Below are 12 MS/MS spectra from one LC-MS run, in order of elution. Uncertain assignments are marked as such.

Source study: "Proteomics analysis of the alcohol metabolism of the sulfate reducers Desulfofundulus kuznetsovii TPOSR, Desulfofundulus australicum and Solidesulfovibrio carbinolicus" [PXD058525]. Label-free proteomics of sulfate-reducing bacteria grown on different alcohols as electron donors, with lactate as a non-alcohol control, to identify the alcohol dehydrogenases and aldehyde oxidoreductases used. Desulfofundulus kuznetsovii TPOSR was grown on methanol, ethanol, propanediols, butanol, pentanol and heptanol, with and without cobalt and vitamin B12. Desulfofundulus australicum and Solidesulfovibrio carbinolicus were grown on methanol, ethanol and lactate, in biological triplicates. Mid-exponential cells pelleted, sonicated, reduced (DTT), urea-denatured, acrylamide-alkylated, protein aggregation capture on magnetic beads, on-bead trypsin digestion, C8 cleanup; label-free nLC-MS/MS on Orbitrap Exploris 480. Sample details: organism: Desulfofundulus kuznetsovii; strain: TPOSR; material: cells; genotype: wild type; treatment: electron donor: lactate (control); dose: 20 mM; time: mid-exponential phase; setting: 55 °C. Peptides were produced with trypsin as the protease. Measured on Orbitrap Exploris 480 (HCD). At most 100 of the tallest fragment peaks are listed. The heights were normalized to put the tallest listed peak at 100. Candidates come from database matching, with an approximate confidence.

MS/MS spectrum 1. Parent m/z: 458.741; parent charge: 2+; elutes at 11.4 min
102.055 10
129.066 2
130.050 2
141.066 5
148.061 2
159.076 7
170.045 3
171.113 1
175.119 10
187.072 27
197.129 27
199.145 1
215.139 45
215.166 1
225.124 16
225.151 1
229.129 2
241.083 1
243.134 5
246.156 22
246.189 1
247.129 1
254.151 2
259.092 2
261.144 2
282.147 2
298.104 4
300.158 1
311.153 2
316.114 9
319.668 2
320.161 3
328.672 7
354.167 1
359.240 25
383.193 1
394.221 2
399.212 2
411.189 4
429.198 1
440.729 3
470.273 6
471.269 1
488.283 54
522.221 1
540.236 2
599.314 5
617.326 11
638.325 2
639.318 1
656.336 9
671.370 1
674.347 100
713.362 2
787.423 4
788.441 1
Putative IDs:
- ELGEEIAR (0.99)
Fragment annotation: 102.055 a1; 159.076 int(GE-28); 171.113 int(LG); 175.119 y1; 187.072 int(GE); 215.139 a2; 225.124 b2-18; 229.129 y2-17; 241.083 int(EE-18); 243.134 b2; 246.156 y2; 259.092 int(EE); 282.147 b3-18; 298.104 int(GEE-18); 300.158 b3; 316.114 int(GEE); 328.672 y6-18(2+); 359.240 y3; 394.221 y7(2+); 411.189 b4-18; 429.198 b4; 470.273 y4-18; 488.283 y4; 540.236 b5-18; 599.314 y5-18; 617.326 y5; 656.336 y6-18; 674.347 y6

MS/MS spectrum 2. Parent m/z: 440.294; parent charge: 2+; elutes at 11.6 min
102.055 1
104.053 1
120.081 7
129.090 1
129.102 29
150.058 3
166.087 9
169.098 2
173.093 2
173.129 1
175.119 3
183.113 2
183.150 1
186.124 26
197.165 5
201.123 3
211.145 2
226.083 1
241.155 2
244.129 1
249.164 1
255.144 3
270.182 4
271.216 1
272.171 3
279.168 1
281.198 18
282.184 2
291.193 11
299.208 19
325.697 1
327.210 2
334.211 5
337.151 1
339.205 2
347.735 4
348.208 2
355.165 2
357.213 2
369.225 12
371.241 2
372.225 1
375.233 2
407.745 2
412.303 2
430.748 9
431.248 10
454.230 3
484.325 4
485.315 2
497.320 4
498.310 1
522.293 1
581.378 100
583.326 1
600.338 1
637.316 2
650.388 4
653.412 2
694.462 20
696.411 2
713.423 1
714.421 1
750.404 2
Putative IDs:
- GKLPLVPR (0.90)
Fragment annotation: 169.098 b2-17; 175.119 y1; 183.150 int(LP-28); 186.124 b2; 211.145 int(LP); 255.144 y2-17; 271.216 a3; 272.171 y2; 281.198 b3-18; 282.184 b3-17; 291.193 y5(2+); 299.208 b3; 347.735 y6(2+); 371.241 y3; 484.325 y4; 581.378 y5; 694.462 y6

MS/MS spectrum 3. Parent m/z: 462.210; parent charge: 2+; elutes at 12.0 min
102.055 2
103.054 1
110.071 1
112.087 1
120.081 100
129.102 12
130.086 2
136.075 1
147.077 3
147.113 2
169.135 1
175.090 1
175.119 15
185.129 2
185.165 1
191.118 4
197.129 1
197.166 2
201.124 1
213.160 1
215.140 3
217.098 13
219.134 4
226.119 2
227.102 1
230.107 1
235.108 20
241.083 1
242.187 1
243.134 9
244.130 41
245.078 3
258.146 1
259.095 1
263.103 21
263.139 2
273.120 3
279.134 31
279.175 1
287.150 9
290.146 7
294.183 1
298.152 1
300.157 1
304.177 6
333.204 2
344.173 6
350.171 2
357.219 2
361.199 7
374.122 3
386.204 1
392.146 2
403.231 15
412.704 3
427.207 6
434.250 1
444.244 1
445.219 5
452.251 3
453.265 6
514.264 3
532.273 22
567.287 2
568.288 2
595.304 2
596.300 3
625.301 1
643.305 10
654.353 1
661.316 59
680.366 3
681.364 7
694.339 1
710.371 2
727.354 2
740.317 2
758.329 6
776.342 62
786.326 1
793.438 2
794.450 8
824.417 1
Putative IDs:
- FDEELDR (0.95)
Fragment annotation: 102.055 imm. E; 112.087 imm. R-17; 120.081 imm. F; 175.119 y1; 215.140 int(EL-28); 235.108 a2; 241.083 int(EE-18); 243.134 int(EL); 245.078 int(DE); 259.095 int(EE); 263.103 b2; 273.120 y2-17; 290.146 y2; 374.122 int(DEE); 386.204 y3-17; 392.146 b3; 403.231 y3; 514.264 y4-18; 532.273 y4; 643.305 y5-18; 661.316 y5; 758.329 y6-18; 776.342 y6

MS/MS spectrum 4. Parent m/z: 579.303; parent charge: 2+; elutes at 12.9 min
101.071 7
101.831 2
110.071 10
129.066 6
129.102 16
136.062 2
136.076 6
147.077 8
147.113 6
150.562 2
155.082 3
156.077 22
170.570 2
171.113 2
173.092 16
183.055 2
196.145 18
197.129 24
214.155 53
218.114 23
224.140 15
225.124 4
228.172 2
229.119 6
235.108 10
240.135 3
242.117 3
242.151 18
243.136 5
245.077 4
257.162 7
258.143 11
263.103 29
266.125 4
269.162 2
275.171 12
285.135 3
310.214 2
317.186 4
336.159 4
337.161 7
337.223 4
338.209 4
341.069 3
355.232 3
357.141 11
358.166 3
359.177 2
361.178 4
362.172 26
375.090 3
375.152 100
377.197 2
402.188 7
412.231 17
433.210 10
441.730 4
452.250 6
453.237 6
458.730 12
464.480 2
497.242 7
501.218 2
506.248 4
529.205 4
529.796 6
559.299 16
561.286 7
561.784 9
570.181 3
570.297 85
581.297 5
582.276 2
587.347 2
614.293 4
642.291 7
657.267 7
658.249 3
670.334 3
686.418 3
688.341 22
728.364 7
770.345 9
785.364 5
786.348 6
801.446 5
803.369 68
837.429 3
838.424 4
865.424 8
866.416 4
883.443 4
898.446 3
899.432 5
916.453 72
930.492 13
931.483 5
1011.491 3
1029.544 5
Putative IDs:
- QIIDEFHQK (0.99)
Fragment annotation: 101.071 a1; 110.071 imm. H; 129.102 y1-18; 147.113 y1; 214.155 a2; 224.140 b2-18; 225.124 b2-17; 229.119 int(ID); 242.151 b2; 245.077 int(DE); 257.162 y2-18; 258.143 y2-17; 266.125 int(HQ); 275.171 y2; 285.135 int(FH); 336.159 y5-17(2+); 337.223 b3-18; 338.209 b3-17; 355.232 b3; 402.188 y6(2+); 412.231 y3; 433.210 b7-18(2+); 452.250 b4-18; 453.237 b4-17; 458.730 y7(2+); 497.242 b8-18(2+); 506.248 b8(2+); 529.205 int(DEFH); 559.299 y4; 570.297 prec-18(2+); 581.297 b5-18; 582.276 b5-17; 670.334 y5-18; 688.341 y5; 728.364 b6-18; 785.364 y6-18; 786.348 y6-17; 803.369 y6; 865.424 b7-18; 898.446 y7-18; 899.432 y7-17; 916.453 y7; 1011.491 b8; 1029.544 y8

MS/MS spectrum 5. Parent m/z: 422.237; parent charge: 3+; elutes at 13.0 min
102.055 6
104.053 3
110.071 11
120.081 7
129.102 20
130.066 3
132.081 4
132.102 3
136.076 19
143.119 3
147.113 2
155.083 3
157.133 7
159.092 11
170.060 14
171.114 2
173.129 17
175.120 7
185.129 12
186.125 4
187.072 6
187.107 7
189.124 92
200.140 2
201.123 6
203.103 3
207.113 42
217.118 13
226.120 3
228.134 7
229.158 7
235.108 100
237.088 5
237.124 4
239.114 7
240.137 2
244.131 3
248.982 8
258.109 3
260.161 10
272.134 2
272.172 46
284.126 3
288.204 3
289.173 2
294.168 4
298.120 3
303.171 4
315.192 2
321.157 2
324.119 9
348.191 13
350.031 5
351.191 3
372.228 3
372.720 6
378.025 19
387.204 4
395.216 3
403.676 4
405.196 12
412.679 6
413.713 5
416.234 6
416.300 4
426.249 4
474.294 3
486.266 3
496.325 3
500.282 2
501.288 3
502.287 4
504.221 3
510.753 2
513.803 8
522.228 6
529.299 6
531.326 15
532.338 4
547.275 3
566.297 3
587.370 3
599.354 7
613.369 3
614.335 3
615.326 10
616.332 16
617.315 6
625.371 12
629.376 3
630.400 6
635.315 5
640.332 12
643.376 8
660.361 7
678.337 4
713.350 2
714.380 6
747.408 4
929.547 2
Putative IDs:
- HTPGELVDKLR (0.90)
Fragment annotation: 102.055 imm. E; 110.071 imm. H; 175.120 y1; 200.140 y3-17(2+); 239.114 b2; 288.204 y2; 416.234 prec-18(3+); 416.300 y3; 504.221 b5-18; 513.803 y9(2+); 522.228 b5; 531.326 y4; 613.369 y5-17; 617.315 b6-18; 630.400 y5; 635.315 b6; 929.547 y8

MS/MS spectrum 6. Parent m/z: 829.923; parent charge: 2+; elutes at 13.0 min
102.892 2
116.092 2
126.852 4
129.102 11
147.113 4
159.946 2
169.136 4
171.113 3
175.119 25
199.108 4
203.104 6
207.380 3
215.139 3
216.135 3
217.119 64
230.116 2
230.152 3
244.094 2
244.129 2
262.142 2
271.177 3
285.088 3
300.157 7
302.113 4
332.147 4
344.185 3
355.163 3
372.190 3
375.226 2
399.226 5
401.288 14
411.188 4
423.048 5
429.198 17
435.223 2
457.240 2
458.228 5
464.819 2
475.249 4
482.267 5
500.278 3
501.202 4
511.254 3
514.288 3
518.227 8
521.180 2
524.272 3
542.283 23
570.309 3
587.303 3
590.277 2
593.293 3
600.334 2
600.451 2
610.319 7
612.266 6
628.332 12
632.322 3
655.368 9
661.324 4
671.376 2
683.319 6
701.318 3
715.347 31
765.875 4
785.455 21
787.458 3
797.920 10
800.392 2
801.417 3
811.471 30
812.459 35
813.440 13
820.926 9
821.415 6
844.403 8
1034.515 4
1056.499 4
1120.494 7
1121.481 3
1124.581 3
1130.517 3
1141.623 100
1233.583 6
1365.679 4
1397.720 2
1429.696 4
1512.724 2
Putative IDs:
- KTPVLM[Oxidation]EPDQELDK (0.80)
Fragment annotation: 129.102 y1-18; 147.113 y1; 230.152 b2; 244.129 y2-18; 262.142 y2; 375.226 y3; 632.322 y5; 715.347 y12(2+); 765.875 y13(2+); 797.920 prec-64(2+); 820.926 prec-18(2+); 821.415 prec-17(2+); 844.403 y7; 1120.494 y9; 1233.583 y10; 1397.720 b12; 1429.696 y12; 1512.724 b13

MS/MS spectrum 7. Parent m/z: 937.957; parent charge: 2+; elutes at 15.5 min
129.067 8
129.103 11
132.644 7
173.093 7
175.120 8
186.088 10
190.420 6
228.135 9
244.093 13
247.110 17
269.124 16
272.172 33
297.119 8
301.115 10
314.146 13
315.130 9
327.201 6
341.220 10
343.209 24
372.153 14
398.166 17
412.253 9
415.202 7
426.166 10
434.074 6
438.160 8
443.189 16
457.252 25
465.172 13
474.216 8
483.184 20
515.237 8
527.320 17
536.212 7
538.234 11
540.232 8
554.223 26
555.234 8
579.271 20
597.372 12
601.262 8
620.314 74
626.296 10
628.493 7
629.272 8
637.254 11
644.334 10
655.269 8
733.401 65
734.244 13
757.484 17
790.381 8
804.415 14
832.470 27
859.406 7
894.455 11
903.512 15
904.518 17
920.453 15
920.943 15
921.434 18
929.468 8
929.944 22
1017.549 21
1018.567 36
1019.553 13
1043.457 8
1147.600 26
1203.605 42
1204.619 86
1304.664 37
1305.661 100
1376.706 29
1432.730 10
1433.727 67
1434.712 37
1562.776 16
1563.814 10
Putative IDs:
- AGANEGATGENAVIYNAPR (0.99)
Fragment annotation: 129.067 b2; 175.120 y1; 272.172 y2; 297.119 b4-17; 301.115 int(NEG); 314.146 b4; 315.130 int(ANE); 343.209 y3; 372.153 int(GANE); 426.166 b5-17; 443.189 b5; 457.252 y4; 483.184 b6-17; 554.223 b7-17; 620.314 y5; 655.269 b8-17; 733.401 y6; 832.470 y7; 903.512 y8; 904.518 y8 M+1; 1017.549 y9; 1043.457 b12; 1203.605 y11; 1304.664 y12; 1432.730 y14

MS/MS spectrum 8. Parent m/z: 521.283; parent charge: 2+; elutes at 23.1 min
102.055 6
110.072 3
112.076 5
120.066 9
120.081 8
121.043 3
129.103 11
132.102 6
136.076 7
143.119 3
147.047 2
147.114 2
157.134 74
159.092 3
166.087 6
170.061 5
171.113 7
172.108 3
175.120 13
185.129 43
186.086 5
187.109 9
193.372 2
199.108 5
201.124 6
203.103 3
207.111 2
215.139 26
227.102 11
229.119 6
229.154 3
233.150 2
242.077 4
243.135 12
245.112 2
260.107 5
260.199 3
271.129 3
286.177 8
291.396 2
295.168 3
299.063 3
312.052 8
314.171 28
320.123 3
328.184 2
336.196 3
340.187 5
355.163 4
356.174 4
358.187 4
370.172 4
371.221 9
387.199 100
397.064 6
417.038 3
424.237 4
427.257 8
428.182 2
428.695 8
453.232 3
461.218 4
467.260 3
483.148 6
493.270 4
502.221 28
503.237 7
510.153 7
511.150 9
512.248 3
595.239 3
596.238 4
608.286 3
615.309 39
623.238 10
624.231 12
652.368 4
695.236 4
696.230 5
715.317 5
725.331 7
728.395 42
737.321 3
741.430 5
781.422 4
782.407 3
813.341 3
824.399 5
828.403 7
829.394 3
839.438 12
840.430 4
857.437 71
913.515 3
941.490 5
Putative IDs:
- AIELLDPDR (0.95)
Fragment annotation: 102.055 imm. E; 157.134 a2; 175.120 y1; 185.129 b2; 201.124 int(LD-28); 215.139 int(IE-28); 229.119 int(LD); 243.135 int(IE); 286.177 a3; 314.171 b3; 370.172 y3-17; 387.199 y3; 427.257 b4; 502.221 y4; 615.309 y5; 728.395 y6; 857.437 y7

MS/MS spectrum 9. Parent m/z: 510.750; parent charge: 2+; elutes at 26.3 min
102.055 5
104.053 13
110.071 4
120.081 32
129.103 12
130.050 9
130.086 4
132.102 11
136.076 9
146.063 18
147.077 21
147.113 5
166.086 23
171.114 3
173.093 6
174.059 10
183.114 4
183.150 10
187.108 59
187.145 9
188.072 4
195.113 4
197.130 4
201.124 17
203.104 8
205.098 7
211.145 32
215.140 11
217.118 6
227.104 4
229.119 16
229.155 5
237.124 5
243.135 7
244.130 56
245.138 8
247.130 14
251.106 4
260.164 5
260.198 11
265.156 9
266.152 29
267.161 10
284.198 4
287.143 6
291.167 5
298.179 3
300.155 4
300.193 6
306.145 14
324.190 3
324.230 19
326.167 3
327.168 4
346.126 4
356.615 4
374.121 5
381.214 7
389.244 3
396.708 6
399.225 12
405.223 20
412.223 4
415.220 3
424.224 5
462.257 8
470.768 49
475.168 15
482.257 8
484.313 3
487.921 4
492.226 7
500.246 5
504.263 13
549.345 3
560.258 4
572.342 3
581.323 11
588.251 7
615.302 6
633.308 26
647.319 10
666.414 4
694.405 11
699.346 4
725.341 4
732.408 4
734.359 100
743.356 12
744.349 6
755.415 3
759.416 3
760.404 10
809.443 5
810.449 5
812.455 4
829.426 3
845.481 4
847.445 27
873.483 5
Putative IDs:
- [Acetyl]-MITEDEIK (0.95)
Fragment annotation: 102.055 imm. E; 104.053 imm. M; 129.103 y1-18; 130.086 y1-17; 146.063 a1; 147.113 y1; 174.059 b1; 260.198 y2; 287.143 b2; 346.126 int(TED); 374.121 int(EDE); 389.244 y3; 415.220 y7-18(2+); 424.224 y7(2+); 475.168 int(TEDE); 504.263 y4; 615.302 y5-18; 633.308 y5; 734.359 y6; 829.426 y7-18; 847.445 y7

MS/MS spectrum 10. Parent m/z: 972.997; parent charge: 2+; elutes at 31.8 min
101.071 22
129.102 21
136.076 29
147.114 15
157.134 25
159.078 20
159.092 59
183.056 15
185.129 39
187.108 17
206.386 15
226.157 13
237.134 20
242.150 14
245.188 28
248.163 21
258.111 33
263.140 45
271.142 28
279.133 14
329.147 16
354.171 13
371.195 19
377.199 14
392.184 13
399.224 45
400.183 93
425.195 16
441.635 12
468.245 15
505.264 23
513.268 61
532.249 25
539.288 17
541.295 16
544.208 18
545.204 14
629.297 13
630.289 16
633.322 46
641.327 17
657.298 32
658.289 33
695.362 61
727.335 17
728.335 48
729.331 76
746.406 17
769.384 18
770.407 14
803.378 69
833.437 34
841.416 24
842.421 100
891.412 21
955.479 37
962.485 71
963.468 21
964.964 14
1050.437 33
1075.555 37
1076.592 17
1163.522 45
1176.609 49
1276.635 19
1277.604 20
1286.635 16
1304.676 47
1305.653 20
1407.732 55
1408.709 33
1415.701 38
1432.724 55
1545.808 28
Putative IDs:
- AAQEIQQTIESIQQETK (0.99)
Fragment annotation: 101.071 imm. Q; 129.102 y1-18; 147.114 y1; 248.163 y2; 271.142 b3; 329.147 int(AQE); 371.195 int(QEI); 377.199 y3; 400.183 b4; 505.264 y4; 513.268 b5; 633.322 y5; 641.327 b6; 746.406 y6; 769.384 b7; 833.437 y7; 962.485 y8; 1075.555 y9; 1176.609 y10; 1304.676 y11; 1415.701 y12-17; 1432.724 y12; 1545.808 y13

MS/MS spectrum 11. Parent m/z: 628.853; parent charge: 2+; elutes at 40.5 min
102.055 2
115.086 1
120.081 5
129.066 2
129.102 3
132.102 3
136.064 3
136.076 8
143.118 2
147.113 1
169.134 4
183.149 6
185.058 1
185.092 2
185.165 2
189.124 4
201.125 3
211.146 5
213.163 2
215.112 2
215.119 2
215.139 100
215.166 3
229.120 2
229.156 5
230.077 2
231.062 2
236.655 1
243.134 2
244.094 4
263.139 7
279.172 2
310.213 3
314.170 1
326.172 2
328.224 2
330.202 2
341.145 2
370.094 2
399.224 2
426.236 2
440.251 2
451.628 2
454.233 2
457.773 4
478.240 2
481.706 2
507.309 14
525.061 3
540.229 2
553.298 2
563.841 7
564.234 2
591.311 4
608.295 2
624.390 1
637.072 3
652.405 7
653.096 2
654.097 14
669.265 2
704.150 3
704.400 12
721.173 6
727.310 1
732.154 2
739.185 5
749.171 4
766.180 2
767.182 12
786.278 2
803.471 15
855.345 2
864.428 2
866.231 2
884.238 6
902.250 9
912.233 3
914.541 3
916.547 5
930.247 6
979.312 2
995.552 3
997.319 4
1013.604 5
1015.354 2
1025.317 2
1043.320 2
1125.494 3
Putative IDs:
- AGDPLVILEAMK (0.98)
Fragment annotation: 102.055 imm. E; 129.066 b2; 129.102 y1-18; 147.113 y1; 244.094 b3; 341.145 b4; 426.236 a5; 454.233 b5; 478.240 y4; 507.309 y9(2+); 553.298 b6; 591.311 y5; 704.400 y6; 803.471 y7; 916.547 y8; 1013.604 y9

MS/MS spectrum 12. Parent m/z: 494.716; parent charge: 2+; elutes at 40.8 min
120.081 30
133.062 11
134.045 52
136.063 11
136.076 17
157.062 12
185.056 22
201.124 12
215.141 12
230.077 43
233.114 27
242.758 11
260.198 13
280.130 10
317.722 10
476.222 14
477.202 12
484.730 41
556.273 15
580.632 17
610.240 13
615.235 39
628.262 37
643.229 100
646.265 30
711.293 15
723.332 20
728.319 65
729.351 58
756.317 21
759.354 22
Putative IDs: no peptide assigned